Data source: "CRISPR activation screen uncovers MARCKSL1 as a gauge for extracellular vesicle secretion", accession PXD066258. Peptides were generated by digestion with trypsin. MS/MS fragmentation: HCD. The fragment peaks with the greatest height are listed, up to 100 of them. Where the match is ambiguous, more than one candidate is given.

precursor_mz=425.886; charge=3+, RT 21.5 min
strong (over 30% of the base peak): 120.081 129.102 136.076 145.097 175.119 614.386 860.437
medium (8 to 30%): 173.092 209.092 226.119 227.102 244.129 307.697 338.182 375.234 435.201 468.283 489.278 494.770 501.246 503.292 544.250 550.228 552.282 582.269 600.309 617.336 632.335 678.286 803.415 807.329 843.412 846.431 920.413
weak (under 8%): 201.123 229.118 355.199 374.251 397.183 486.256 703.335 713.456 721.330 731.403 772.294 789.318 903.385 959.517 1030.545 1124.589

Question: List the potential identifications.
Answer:
1. TADKGWQNSIR | almost certain

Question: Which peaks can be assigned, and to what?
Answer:
  175.12 y1
  375.23 y3
  489.28 y4
  617.34 y5
  803.42 y6
  860.44 y7
  494.77 y8^2
  552.28 y9^2
  173.09 b2
  600.31 y5-17
  843.41 y7-17
  486.26 y8-17^2
  145.10 a2

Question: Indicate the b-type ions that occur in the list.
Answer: b2.

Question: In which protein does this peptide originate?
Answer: Forkhead box protein K1 (FOXK1, P85037), residues 344 to 354; it is shared, with other genes numbering 1.

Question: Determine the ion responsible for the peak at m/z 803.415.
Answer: Identity of m/z 803.415: y6 - the last 6 residues (WQNSIR), charge 1+.